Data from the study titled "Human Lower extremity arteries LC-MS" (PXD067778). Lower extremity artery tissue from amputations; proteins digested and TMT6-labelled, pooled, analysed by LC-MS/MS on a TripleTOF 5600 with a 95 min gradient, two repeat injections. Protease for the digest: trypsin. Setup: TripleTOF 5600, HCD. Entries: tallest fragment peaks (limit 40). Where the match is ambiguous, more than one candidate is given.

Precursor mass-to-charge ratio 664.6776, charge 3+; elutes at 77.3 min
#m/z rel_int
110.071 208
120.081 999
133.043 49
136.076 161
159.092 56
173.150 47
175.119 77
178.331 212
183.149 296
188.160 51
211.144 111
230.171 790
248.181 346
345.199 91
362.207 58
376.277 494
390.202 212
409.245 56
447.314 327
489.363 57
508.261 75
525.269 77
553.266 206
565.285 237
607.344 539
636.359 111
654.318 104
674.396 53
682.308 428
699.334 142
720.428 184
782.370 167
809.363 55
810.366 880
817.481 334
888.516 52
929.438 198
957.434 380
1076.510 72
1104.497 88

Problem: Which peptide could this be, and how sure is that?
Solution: (tmt)-C(cam)YEQFFAPLC(cam)AK(tmt)
How sure: firm

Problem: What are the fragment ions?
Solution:
imm. F 120.081
imm. C(cam) 133.043
imm. Y 136.076
int. PL-CO 183.149
int. PL 211.144
tag ion 230.171
a1+ 362.207
y1+ 376.277
b1+ 390.202
y5++ 409.245
y2+ 447.314
a2+ 525.269
b2+ 553.266
y3+ 607.344
a3+ 654.318
b3+ 682.308
y4+ 720.428
a4+ 782.370
b4+ 810.366
y5+ 817.481
y6+ 888.516
a5+ 929.438
b5+ 957.434
a6+ 1076.510
b6+ 1104.497

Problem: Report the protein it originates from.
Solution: LIM domain-binding protein 3 (LDB3, O75112), residues 601 to 612.

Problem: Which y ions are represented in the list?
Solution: y1, y2, y3, y4, y5 and y6.